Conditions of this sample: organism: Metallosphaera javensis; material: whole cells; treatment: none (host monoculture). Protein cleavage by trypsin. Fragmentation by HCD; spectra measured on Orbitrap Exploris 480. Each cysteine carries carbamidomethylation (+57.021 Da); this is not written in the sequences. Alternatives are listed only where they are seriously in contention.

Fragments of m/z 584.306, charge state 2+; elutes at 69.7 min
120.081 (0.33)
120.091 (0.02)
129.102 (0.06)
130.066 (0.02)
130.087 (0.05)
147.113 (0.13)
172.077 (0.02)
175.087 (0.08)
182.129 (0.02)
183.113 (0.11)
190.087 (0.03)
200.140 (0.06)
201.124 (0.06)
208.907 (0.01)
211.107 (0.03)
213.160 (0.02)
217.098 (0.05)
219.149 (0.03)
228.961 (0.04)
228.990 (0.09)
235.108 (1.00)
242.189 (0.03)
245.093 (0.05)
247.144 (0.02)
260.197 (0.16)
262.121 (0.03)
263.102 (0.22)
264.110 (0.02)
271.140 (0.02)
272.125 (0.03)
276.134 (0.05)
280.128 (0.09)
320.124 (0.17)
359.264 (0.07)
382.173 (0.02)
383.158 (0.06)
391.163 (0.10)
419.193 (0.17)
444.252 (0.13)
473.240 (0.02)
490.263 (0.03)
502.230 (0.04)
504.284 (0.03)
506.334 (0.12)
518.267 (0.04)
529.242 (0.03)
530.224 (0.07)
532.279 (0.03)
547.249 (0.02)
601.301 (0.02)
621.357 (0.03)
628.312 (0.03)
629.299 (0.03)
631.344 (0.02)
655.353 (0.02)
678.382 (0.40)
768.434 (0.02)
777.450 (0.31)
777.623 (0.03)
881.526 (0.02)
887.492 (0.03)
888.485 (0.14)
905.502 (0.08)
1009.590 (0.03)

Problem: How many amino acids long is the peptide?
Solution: Residue count: 10.

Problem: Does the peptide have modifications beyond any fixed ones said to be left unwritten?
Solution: No modifications to list.

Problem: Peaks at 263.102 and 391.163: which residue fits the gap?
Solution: Taking the difference yields 128.061, in agreement with glutamine (Q), residue mass 128.059.

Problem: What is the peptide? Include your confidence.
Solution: DFQVGDFVLK
How sure: 0.99

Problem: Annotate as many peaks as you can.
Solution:
a2 235.108
y6 678.382
F immonium 120.081
y7 777.450
b2 263.102
internal GDF 320.124
internal VGDF 419.193
y2 260.197
y8-17 888.485
y1 147.113
y8-18^2+ 444.252
y4 506.334
b3 391.163
y8 905.502
y3 359.264
b5-17 530.224
y1-18 129.102
y1-17 130.087
internal FQ 276.134
b2-18 245.093
y8-18 887.492
b5-18 529.242
internal VGD 272.125
internal FV-28 219.149
y5 621.357
internal FV 247.144
internal VL 213.160
b5 547.249

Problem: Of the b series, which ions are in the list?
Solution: b2, b3 and b5.